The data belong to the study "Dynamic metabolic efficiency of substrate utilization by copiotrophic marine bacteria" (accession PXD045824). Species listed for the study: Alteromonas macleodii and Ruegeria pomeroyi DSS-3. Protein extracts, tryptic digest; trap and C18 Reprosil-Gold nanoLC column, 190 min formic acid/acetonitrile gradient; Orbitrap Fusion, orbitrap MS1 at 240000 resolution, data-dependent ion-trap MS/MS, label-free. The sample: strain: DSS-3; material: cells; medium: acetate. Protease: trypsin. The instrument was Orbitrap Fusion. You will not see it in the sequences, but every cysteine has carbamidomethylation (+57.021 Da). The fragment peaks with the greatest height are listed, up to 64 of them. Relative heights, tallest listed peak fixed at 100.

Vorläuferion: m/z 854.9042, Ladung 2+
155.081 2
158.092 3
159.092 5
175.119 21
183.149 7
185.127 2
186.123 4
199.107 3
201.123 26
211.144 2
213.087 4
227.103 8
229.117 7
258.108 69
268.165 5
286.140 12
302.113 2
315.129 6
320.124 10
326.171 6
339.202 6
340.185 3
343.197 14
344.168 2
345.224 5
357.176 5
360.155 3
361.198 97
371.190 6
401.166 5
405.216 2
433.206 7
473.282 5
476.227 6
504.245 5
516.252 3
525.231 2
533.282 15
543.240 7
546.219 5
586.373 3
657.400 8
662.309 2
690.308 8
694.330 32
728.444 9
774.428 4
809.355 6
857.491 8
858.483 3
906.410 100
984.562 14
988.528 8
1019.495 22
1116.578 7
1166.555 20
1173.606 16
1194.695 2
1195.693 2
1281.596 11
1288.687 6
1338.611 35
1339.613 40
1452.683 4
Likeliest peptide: AADIGDFLPDFADWR
Confidence: 0.99
Could also be: n/a
Chemical formula: C79H109N19O24; Explained intensity: 78%; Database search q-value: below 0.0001; Neutral mass: 1707.794 Da
Identified fragments: 175.119: y1 +R, 361.198: y2 +W, 476.227: y3 +D, 694.330: y5 +FA, 809.355: y6 +D, 906.410: y7 +P, 1019.495: y8 +L, 1166.555: y9 +F, 1281.596: y10 +D, 1338.611: y11 +G, 258.108: b3 +AAD, 371.190: b4 +I, 543.240: b6 +GD, 690.308: b7 +F, 158.092: y1-NH3, 344.168: y2-NH3, 525.231: b6-H2O, 343.197: a4, 183.149: LP-CO internal, 201.123: DI-CO internal, 211.144: LP internal, 213.087: PD internal, 229.117: DI internal, 286.140: DIG internal, 302.113: DW internal, 320.124: GDF internal, 326.171: LPD internal, 357.176: ADIG internal, 360.155: PDF internal, 401.166: DIGD internal, 433.206: IGDF internal, 546.219: PDFAD internal, 159.092: W immonium, 1339.613: y11 isotope
Further peaks fit a co-eluting peptide: GNNSAENALYSGTLGGAMEAALQGLR (3+, m/z 855.75): 345.224: y3, 473.282: y4, 657.400: y6, 728.444: y7, 988.528: y9, 1116.578: y11, 1173.606: y12